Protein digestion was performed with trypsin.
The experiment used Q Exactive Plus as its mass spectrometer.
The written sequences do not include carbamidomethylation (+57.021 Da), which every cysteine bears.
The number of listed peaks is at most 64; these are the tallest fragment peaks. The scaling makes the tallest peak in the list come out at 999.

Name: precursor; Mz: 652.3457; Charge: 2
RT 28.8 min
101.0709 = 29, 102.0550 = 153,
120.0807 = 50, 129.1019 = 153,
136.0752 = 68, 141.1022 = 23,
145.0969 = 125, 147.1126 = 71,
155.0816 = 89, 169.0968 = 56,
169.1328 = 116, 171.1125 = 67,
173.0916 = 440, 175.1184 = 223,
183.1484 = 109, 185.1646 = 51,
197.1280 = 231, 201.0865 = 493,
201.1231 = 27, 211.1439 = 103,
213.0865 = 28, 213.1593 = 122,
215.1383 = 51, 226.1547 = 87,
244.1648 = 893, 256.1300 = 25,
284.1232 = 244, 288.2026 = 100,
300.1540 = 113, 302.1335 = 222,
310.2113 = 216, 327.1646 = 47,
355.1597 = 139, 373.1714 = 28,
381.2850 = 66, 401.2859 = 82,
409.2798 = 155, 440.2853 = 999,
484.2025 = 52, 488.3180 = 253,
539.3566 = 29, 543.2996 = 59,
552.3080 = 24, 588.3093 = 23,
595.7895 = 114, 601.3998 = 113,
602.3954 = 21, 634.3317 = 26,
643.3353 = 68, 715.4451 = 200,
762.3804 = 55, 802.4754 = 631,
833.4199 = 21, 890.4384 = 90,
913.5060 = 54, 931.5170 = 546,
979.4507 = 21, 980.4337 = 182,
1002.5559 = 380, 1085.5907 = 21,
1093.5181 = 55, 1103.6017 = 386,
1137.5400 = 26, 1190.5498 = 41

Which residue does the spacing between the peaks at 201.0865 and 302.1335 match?
A gap of 101.0470 fits threonine (T), residue mass 101.0477.

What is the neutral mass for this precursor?
The neutral mass is 1302.677 Da, from (m/z − 1.00728) × 2.

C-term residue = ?
Arginine (R).

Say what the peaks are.
y1+ at 175.1184; y2+ at 288.2026; y3+ at 401.2859; y4+ at 488.3180; y5+ at 601.3998; y6+ at 715.4451; y7+ at 802.4754; y8+ at 931.5170; y9+ at 1002.5559; y10+ at 1103.6017; y10++ at 552.3080; b2+ at 201.0865; b3+ at 302.1335; b4+ at 373.1714; y8-H2O+ at 913.5060; y10-H2O+ at 1085.5907; y10-H2O++ at 543.2996; b3-H2O+ at 284.1232; b4-H2O+ at 355.1597; b5-H2O+ at 484.2025; a2+ at 173.0916; prec-H2O++ at 643.3353; int. LS at 201.1231; Imm-E at 102.0550

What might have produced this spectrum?
1. AETAESNLSLIR | 0.99

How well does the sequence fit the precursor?
Referenced to the computed m/z of 652.3462, the error is -0.8 ppm.